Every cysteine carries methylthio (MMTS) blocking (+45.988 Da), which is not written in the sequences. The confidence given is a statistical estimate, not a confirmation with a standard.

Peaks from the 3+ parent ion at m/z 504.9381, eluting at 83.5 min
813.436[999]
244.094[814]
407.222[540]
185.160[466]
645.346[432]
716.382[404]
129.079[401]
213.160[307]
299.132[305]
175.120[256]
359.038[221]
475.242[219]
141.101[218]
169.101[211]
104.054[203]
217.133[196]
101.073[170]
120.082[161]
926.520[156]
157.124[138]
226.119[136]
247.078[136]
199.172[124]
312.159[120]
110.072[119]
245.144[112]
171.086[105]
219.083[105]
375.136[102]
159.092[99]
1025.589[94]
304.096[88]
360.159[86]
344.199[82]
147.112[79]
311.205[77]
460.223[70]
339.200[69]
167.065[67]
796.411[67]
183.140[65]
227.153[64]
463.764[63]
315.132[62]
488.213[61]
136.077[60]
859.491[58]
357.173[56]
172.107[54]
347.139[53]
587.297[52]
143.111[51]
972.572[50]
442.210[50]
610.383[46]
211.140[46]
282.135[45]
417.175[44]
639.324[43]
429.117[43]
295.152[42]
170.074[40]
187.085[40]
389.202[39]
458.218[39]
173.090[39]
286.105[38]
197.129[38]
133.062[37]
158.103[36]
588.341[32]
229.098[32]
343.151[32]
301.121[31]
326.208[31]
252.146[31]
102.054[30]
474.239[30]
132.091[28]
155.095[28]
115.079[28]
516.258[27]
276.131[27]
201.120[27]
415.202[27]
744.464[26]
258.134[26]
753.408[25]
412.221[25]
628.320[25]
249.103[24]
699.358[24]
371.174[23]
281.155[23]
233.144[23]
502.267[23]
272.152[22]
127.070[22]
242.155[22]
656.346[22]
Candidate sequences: {"AGDMIVLPAGIYHR": "99%"}
Mods: none
Calculated mass: 1511.7919 Da
Precursor error: +0.4 ppm
Bond coverage: 9 of 13
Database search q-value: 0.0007
Observed mass: 1511.792 Da
Residues the ladder does not order: A1-D3, G10-I11, Y12-H13
Ion assignments: 813.436 y7 | 244.094 b3 | 407.222 y7++ | 645.346 y5 | 716.382 y6 | 213.160 int. IV | 175.120 y1 | 475.242 y3 | 104.054 immonium M | 926.520 y8 | 226.119 int. PAG | 110.072 immonium H | 375.136 b4 | 1025.589 y9 | 304.096 int. GDM | 360.159 int. DMI | 344.199 int. MIV | 460.223 a5 | 796.411 y7-NH3 | 463.764 y8++ | 488.213 b5 | 136.077 immonium Y | 347.139 a4 | 639.324 int. PAGIYH | 295.152 y2-NH3 | 458.218 y3-NH3 | 628.320 y5-NH3 | 699.358 y6-NH3 | 502.267 int. PAGIY

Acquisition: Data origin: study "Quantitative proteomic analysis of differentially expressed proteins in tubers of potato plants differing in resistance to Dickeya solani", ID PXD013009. The sample was sourced from Solanum tuberosum. Digestion of the proteins employed trypsin. These spectra were measured on Q Exactive.